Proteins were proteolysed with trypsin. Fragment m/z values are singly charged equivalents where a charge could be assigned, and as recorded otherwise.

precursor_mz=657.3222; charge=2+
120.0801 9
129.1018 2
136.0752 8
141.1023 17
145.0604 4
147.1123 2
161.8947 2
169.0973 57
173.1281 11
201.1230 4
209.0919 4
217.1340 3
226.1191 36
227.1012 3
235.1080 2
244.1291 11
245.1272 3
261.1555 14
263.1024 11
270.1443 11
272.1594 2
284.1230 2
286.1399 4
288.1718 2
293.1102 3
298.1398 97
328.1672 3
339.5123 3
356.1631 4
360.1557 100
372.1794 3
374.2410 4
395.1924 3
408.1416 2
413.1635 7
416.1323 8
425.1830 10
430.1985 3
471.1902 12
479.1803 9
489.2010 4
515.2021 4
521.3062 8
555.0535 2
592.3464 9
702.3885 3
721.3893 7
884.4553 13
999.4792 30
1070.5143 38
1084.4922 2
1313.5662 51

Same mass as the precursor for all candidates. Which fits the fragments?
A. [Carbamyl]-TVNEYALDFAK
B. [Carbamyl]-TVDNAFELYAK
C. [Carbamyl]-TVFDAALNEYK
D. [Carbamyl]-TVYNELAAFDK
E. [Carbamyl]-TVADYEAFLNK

Which one? E, [Carbamyl]-TVADYEAFLNK.

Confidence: 0.85
Assignments: Imm-F 120.08; y1-H2O 129.10; Imm-Y 136.08; b1 145.06; y1 147.11; b2-H2O 226.12; b2 244.13; y2 261.16; internal VAD 286.14; y3 374.24; internal DYE 408.14; b4 430.20; internal ADYE 479.18; y4 521.31; y5 592.35; y6 721.39; y7 884.46; y8 999.48; y9 1070.51